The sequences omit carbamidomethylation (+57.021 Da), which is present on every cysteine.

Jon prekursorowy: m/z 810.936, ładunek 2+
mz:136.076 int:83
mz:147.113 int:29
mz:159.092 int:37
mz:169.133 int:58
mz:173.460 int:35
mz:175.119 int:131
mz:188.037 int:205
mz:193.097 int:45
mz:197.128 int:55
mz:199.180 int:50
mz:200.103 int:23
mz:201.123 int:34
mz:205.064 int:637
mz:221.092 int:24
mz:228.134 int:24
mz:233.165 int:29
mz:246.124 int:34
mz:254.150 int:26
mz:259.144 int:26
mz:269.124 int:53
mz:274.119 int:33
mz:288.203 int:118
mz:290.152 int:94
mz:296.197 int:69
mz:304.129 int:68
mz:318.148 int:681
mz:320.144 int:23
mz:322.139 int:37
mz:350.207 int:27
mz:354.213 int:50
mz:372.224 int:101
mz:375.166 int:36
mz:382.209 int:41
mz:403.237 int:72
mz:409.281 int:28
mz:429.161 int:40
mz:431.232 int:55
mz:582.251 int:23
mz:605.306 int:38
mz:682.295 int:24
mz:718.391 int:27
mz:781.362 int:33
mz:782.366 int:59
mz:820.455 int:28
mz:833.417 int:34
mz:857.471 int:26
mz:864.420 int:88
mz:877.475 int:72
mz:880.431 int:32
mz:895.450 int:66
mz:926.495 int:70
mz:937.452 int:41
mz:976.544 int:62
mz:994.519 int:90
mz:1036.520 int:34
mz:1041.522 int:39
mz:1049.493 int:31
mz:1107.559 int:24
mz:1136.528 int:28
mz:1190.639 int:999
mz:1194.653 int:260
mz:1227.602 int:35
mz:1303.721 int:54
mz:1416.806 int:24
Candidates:
1) GM(ox)IIPVVITVYEDR [0.75]
2) GM(ox)LIPVVITVYEDR [0.20]
I/L variants: identical fragment masses.
Ions assigned (best match):
y1	175.119
y4	582.251
y6	782.366
y7	895.450
y8	994.519
y10	1190.639
y11	1303.721
y12	1416.806
b2	205.064
b3	318.148
b4	431.232
b3-CH4SO	254.150
a3	290.152
a4	403.237
int PV-CO	169.133
int PV	197.128
int TV	201.123
int PVV	296.197
int IPVV	409.281
imm Y	136.076

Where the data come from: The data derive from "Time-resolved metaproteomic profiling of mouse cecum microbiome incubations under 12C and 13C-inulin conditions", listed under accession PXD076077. Enzymatic digestion was performed using trypsin. Fragmentation: HCD; instrument: Orbitrap Fusion.